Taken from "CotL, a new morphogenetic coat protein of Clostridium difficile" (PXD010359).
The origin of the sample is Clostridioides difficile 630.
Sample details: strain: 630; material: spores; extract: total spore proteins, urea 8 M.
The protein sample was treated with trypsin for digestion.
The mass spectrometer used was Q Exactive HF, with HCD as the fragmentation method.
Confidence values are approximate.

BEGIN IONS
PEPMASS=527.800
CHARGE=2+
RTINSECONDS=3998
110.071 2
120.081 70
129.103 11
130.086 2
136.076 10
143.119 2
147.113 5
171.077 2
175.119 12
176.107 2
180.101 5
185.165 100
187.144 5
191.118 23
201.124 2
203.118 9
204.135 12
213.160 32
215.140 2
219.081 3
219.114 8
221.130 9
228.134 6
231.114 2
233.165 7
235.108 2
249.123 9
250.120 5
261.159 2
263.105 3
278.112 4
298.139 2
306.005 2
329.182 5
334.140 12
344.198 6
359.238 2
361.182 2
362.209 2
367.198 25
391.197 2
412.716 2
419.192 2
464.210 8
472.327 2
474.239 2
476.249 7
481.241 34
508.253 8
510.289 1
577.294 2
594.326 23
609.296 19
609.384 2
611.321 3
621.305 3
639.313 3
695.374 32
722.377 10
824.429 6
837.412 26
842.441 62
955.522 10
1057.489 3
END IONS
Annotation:
F immonium: 120.081
y1-18: 129.103
y1-17: 130.086
Y immonium: 136.076
y1: 147.113
a2: 185.165
internal TI-28: 187.144
y2: 204.135
b2: 213.160
internal TI: 215.140
internal FT-28: 221.130
internal IN: 228.134
internal FT-18: 231.114
internal LF-28: 233.165
internal FT: 249.123
internal NY-28: 250.120
internal LF: 261.159
internal NY: 278.112
internal TIN: 329.182
internal LFT-18: 344.198
internal LFT: 362.209
y3: 367.198
internal INY: 391.197
y7-18^2+: 412.716
y4-17: 464.210
internal FTIN: 476.249
y4: 481.241
y5-17: 577.294
y5: 594.326
y6: 695.374
y7-18: 824.429
y7: 842.441
y8: 955.522
Suggested sequence: VLFTINYGK
How sure: secure, 99%
PTMs: none | Molecular formula: C51H79N11O13 | Matched intensity: 75% | Bond coverage: 8 of 8 | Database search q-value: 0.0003 | Source protein: D-isomer specific 2-hydroxyacid dehydrogenase (CD630_33100, Q180F5) | Neutral mass: 1053.585 Da